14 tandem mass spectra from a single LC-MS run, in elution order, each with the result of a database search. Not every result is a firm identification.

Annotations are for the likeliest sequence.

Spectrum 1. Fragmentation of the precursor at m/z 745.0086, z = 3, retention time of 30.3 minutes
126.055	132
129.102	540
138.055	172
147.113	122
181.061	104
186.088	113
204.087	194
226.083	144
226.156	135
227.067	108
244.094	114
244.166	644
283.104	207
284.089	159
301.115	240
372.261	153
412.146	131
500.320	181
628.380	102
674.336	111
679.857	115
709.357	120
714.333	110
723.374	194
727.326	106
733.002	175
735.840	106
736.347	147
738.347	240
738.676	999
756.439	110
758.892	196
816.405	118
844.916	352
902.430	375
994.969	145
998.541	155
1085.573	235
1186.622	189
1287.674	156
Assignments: 147.11 = y1 +K; 244.09 = b2 +QN[+0.9840]; 301.12 = b3 +G; 129.10 = y1-18; 226.08 = b2-18; 227.07 = b2-17; 283.10 = b3-18; 284.09 = b3-17; 412.15 = b4-17
Proposed peptide: QN[+0.9840]GQDGDASATTSNQQQGPSLK
Confidence: 0.60
Alternative assignments: none of these [0.40]

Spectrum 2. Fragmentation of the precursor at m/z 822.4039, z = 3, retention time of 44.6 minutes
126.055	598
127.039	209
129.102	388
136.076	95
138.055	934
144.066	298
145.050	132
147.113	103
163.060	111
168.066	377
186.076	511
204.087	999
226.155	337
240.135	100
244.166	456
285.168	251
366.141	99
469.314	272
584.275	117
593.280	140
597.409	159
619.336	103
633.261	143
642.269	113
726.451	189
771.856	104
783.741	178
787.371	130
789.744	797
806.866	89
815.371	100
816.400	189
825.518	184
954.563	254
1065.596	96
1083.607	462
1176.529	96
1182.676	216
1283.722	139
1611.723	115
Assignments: 147.11 = y1 +K; 244.17 = y2 +P; 469.31 = y4 +PK; 597.41 = y5 +K; 726.45 = y6 +E; 825.52 = y7 +V; 954.56 = y8 +E; 1083.61 = y9 +E; 1182.68 = y10 +V; 1283.72 = y11 +T; 285.17 = b2 +RQ; 642.27 = b10(2+); 129.10 = y1-18; 226.16 = y2-18; 1065.60 = y9-18; 593.28 = b10-98(2+); 633.26 = b10-18(2+); 771.86 = b13-98(2+); 789.74 = p-98(3+); 816.40 = p-18(3+)
Proposed peptide: RQS[+79.9663]KTEENETVEEVEKPKPK
Confidence: 0.75
Alternative assignments: RQSKT[+79.9663]EENETVEEVEKPKPK [0.20]
From protein: Hemolin (A0A8R2M820)
Taxon: Bombyx mori

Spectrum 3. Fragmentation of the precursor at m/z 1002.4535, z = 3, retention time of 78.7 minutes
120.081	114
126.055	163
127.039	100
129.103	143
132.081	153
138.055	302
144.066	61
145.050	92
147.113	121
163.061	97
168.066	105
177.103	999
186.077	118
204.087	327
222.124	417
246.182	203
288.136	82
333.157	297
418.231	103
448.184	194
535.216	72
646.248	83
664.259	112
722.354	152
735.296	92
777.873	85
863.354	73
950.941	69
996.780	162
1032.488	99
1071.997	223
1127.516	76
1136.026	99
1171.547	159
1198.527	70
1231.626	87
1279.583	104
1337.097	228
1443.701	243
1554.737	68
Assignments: 147.11 = y1 +K; 246.18 = y2 +V; 418.23 = y4 +GD; 1032.49 = y9; 1231.63 = y11 +AK; 1443.70 = y13 +PD; 722.35 = y13(2+); 950.94 = y17(2+); 1072.00 = y20(2+) +GNA; 1136.03 = y21(2+) +Q; 1171.55 = y22(2+) +A; 1279.58 = y24(2+) +SE; 1337.10 = y25(2+) +D; 333.16 = b2 +[+57.0215]-FQ; 448.18 = b3 +D; 535.22 = b4 +S; 664.26 = b5 +E; 735.30 = b6 +A; 863.35 = b7 +Q; 129.10 = y1-18; 1554.74 = y14-17; 777.87 = y14-17(2+); 1127.52 = y21-17(2+); 646.25 = b5-18; 177.10 = a1; 996.78 = p-17(3+); 120.08 = imm. F
Proposed peptide: [+57.0215]-FQDSEAQGNADVDQPDAKEENLEGDVK
Confidence: 0.70
Alternative assignments: none of these [0.30]

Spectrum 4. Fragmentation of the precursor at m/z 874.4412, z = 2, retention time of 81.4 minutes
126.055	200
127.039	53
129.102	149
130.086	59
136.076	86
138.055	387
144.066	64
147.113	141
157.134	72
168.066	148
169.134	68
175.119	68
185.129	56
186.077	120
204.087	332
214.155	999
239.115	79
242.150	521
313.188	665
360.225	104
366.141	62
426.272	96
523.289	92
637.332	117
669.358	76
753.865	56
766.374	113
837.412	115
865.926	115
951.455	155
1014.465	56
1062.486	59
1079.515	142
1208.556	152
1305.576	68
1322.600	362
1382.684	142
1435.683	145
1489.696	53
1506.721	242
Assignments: 147.11 = y1 +K; 360.23 = y3 +NV; 523.29 = y4 +Y; 637.33 = y5 +N; 766.37 = y6 +E; 837.41 = y7 +A; 951.46 = y8 +N; 1079.52 = y9 +Q; 1208.56 = y10 +E; 1322.60 = y11 +N; 1435.68 = y12 +I; 1506.72 = y13 +A; 753.87 = y13(2+); 242.15 = b2 +[+57.0215]-AI; 313.19 = b3 +A; 426.27 = b4 +I; 669.36 = b6 +NE; 129.10 = y1-18; 130.09 = y1-17; 1062.49 = y9-17; 1305.58 = y11-17; 1489.70 = y13-17; 214.16 = a2; 865.93 = p-17(2+); 157.13 = IA-28 internal; 185.13 = IA internal; 136.08 = imm. Y
Proposed peptide: [+57.0215]-AIAINEQNAENYNVK
Confidence: 0.65
Alternative assignments: none of these [0.35]

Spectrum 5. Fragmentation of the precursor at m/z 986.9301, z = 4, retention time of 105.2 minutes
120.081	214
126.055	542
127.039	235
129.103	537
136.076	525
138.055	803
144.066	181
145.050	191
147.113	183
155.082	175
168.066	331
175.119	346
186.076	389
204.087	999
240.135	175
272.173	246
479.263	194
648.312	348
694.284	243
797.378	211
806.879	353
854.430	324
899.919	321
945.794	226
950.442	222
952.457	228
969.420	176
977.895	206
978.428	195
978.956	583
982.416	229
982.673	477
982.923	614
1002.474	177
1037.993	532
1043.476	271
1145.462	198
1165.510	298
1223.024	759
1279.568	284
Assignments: 175.12 = y1 +R; 272.17 = y2 +P; 648.31 = y10(2+); 806.88 = y13(2+) +SET; 899.92 = y14(2+) +W; 950.44 = y15(2+) +T; 978.96 = y16(2+) +G; 1043.48 = y17(2+) +E; 1165.51 = y19(2+) +DE; 1223.02 = y20(2+) +D; 1279.57 = y21(2+) +L; 1145.46 = b11; 694.28 = b13(2+) +NQ; 240.14 = b2-18; 982.42 = p-18(4+); 982.67 = p-17(4+); 120.08 = imm. F; 982.92 = p-17(4+)+i
Proposed peptide: EKVEDEDGDGANQLDDEEGTWSETFQSHH[+57.0215]DSKPR
Confidence: 0.15
Alternative assignments: EKVEDEDGDGANQLDDEEGTWSETFQSH[+57.0215]HDSKPR [0.15]; none of these [0.70]

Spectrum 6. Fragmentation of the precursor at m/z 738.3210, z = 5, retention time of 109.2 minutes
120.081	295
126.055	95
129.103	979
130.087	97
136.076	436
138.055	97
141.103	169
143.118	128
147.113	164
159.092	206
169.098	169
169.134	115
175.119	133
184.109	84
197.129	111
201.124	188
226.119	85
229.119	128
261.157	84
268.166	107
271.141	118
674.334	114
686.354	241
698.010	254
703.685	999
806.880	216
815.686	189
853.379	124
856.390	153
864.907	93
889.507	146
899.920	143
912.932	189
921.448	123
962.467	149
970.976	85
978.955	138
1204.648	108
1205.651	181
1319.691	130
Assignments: 175.12 = y1 +R; 806.88 = y13(2+); 899.92 = y14(2+) +W; 978.96 = y16(2+) +GT; 815.69 = y20(3+); 853.38 = y21(3+) +L; 229.12 = b2 +VE; 201.12 = a2; 120.08 = imm. F; 159.09 = imm. W
Proposed peptide: VEDEDGDGANQLDDEEGTWSETFQSHH[+57.0215]DSKPR
Confidence: 0.15
Alternative assignments: VEDEDGDGANQLDDEEGTWSETFQSH[+57.0215]HDSKPR [0.15]; none of these [0.70]

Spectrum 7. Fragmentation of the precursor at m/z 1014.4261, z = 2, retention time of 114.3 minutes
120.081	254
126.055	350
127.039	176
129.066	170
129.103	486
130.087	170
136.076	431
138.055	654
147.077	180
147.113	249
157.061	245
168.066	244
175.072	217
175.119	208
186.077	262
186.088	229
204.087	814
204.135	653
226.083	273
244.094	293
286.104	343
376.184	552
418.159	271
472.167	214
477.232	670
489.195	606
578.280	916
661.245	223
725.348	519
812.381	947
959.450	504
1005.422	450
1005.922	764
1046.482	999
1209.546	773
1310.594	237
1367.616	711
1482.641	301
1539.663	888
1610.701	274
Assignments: 147.11 = y1 +K; 204.14 = y2 +G; 376.18 = y4 +GD; 477.23 = y5 +T; 578.28 = y6 +T; 725.35 = y7 +F; 812.38 = y8 +S; 959.45 = y9 +F; 1046.48 = y10 +S; 1209.55 = y11 +Y; 1310.59 = y12 +T; 1367.62 = y13 +G; 1482.64 = y14 +D; 1539.66 = y15 +G; 1610.70 = y16 +A; 175.07 = b2 +SS; 418.16 = b4 +EN; 489.20 = b5 +A; 661.25 = b7 +GD; 129.10 = y1-18; 130.09 = y1-17; 157.06 = b2-18; 286.10 = b3-18; 472.17 = b5-17; 147.08 = a2; 1005.42 = p-18(2+); 1005.92 = p-17(2+); 129.07 = AG internal; 186.09 = NA internal; 226.08 = EN-18 internal; 244.09 = EN internal; 120.08 = imm. F; 136.08 = imm. Y
Proposed peptide: SSENAGDGTYSFSFTTGDGK
Confidence: 0.99
Modified residues: none
Explained intensity: 85%
Backbone bonds with an ion: 16 of 19
From protein: Putative cuticle protein (BmorCPR53, C0H6P5)
Taxon: Bombyx mori

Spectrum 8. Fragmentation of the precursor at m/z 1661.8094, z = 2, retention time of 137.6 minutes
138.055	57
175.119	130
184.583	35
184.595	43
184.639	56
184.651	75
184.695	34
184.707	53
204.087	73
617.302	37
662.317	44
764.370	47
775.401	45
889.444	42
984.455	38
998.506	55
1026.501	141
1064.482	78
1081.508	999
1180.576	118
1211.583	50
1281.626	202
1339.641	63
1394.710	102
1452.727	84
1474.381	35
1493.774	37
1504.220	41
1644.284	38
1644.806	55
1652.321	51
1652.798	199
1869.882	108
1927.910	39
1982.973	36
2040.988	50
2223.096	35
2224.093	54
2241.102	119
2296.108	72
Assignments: 175.12 = y1 +R; 617.30 = y5; 764.37 = y6 +F; 984.46 = y8 +GY; 1081.51 = y9 +P; 1180.58 = y10 +V; 1281.63 = y11 +T; 1394.71 = y12 +I; 1493.77 = y13 +V; 1869.88 = y16 +SEC[+57.0215]; 1982.97 = y17 +I; 2296.11 = y20 +GQQ; 1504.22 = y26(2+); 662.32 = b6; 775.40 = b7 +I; 889.44 = b8 +N; 1026.50 = b9 +H; 1211.58 = b11 +GQ; 1339.64 = b12 +Q; 1452.73 = b13 +I; 1927.91 = b17; 2040.99 = b18 +I; 2241.10 = b20 +TV; 1064.48 = y9-17; 2223.10 = b20-18; 2224.09 = b20-17; 998.51 = a9; 1652.80 = p-17(2+)
Proposed peptide: AKDFAEINHGQQISEC[+57.0215]VITVPGYFNQAER selected as M+1
Confidence: 0.99
Modified residues: carbamidomethylation on C16
Explained intensity: 84%
Backbone bonds with an ion: 17 of 28
From protein: Hypoxia up-regulated protein 1 (101746297, A0A1L6UW57)
Taxon: Bombyx mori

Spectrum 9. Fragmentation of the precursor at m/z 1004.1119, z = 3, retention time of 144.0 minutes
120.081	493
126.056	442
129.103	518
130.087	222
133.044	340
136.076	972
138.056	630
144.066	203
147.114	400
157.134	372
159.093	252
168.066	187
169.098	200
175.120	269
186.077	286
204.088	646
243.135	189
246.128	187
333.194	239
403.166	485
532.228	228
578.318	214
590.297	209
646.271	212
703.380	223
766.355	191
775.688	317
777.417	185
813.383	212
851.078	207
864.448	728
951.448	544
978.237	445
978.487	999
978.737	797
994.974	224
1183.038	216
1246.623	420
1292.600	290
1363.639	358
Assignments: 147.11 = y1 +K; 578.32 = y6; 777.42 = y8 +AQ; 864.45 = y9 +S; 1183.04 = y23(2+); 532.23 = b5; 646.27 = b6 +N; 129.10 = y1-18; 130.09 = y1-17; 120.08 = imm. F; 136.08 = imm. Y
Proposed peptide: SDTEVNPDGFSFGYETDN[+0.9840]GISAQSSGSLK
Confidence: 0.45
Alternative assignments: none of these [0.55]

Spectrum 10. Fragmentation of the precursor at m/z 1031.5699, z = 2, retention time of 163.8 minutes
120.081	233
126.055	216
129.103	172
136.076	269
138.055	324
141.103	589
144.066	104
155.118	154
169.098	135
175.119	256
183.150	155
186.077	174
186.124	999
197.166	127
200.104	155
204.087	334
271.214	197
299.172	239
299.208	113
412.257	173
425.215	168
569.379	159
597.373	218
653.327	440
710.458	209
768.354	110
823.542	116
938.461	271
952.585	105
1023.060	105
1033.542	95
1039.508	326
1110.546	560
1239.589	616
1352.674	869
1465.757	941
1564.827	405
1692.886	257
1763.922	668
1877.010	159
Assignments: 175.12 = y1 +R; 425.22 = y3 +SY; 653.33 = y5 +VE; 768.35 = y6 +D; 938.46 = y8 +GL; 1039.51 = y9 +T; 1110.55 = y10 +A; 1239.59 = y11 +E; 1352.67 = y12 +L; 1465.76 = y13 +I; 1564.83 = y14 +V; 1692.89 = y15 +Q; 1763.92 = y16 +A; 1877.01 = y17 +I; 186.12 = b1 +[+57.0215]-K; 299.21 = b2 +I; 597.37 = b5 +AQV; 710.46 = b6 +I; 823.54 = b7 +L; 952.59 = b8 +E; 271.21 = a2; 569.38 = a5; 1023.06 = p-17(2+); 200.10 = AQ internal; 299.17 = AQV internal; 412.26 = IAQV internal; 136.08 = imm. Y
Proposed peptide: [+57.0215]-KIAQVILEATGLDVESYR
Confidence: 0.85
Alternative assignments: none of these [0.15]
Modified residues: carbamidomethylation on the N-terminus
Explained intensity: 76%
Backbone bonds with an ion: 14 of 17

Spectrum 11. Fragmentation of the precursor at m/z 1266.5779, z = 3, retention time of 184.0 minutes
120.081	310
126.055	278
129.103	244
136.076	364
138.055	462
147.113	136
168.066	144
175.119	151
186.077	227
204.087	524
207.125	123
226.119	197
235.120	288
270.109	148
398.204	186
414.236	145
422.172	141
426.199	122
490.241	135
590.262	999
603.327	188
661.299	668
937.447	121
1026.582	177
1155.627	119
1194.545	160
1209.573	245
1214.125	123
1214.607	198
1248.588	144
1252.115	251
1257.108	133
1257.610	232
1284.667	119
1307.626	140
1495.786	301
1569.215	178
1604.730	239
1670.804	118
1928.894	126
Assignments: 147.11 = y1 +K; 422.17 = y3 +C[+57.0215]D; 590.26 = y5 +PA; 661.30 = y6 +A; 937.45 = y8 +YI; 1194.55 = y10 +EQ; 1026.58 = b9; 1155.63 = b10 +E; 1284.67 = b11 +E; 1569.22 = b25(2+); 1604.73 = b26(2+) +A; 129.10 = y1-18; 175.12 = b3-18(2+); 120.08 = imm. F; 136.08 = imm. Y
Proposed peptide: RPLQDIGFVEEN[+0.9840]GQLYC[+57.0215]EFC[+57.0215]FEQYIAPAC[+57.0215]DK
Confidence: 0.70
Alternative assignments: RPLQDIGFVEENGQLYC[+57.0215]EFC[+57.0215]FEQYIAPAC[+57.0215]DK selected as M+1 [0.05]; none of these [0.25]

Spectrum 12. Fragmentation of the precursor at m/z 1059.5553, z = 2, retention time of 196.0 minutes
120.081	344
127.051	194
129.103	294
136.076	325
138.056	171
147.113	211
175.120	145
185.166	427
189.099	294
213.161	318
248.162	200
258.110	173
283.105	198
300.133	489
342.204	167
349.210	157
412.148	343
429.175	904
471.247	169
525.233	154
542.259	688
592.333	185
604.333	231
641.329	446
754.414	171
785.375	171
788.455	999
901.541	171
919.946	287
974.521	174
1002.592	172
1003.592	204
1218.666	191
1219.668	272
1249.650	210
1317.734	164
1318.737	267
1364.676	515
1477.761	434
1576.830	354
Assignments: 147.11 = y1 +K; 248.16 = y2 +T; 604.33 = y5 +DQL; 974.52 = y8 +EQI; 1249.65 = y10 +FQ; 1364.68 = y11 +D; 1477.76 = y12 +I; 1576.83 = y13 +V; 300.13 = b2 +[+57.0215]-NQ; 429.18 = b3 +E; 542.26 = b4 +I; 641.33 = b5 +V; 754.41 = b6 +I; 129.10 = y1-18; 283.11 = b2-17; 412.15 = b3-17; 525.23 = b4-17; 185.17 = IV-28 internal; 213.16 = IV internal; 258.11 = QE internal; 342.20 = EIV internal; 120.08 = imm. F
Proposed peptide: [+57.0215]-NQEIVIDFQEQIDQLTK
Confidence: 0.45
Alternative assignments: none of these [0.55]

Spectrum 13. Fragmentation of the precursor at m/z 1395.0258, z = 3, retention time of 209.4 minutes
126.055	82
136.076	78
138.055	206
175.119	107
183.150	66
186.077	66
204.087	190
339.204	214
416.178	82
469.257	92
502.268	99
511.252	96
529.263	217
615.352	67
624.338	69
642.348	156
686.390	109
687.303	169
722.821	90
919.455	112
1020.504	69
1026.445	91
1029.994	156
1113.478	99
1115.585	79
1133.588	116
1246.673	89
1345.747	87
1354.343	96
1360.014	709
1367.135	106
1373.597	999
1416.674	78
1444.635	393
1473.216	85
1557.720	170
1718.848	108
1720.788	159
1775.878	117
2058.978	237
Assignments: nothing assigned
Proposed peptide: not identified

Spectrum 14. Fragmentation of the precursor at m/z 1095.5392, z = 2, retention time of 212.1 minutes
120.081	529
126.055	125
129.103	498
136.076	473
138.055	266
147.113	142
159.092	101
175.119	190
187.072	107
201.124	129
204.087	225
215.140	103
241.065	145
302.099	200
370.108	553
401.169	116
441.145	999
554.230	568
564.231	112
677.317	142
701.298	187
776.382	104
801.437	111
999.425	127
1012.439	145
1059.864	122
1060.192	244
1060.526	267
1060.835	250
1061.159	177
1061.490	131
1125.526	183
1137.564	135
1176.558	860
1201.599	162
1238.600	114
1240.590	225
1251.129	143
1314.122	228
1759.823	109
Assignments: 175.12 = y1 +R; 1012.44 = y8; 1125.53 = y9 +L; 1238.60 = y10 +I; 1759.82 = y15; 136.08 = imm. Y
Proposed peptide: TAGTVYATDAILATIMC[+57.0215]C[+57.0215]TR selected as M+1
Confidence: 0.75
Alternative assignments: none of these [0.25]

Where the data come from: The origin of the sample is Bombyx mori. The study characterises the N-glycome and N-glycoproteome of the silkworm Bombyx mori larvae and pupae, including virus-susceptible and virus-resistant strains, and finds glucuronylated and phosphorylcholine-modified glycans. The deposited run is a HILIC-enriched tryptic glycopeptide sample used to identify which proteins carry these glycans. The sample: extract: HILIC glycopeptide enrichment, trypsin in-solution digest. Digestion of the proteins employed trypsin. Acquired on Q Exactive HF with HCD.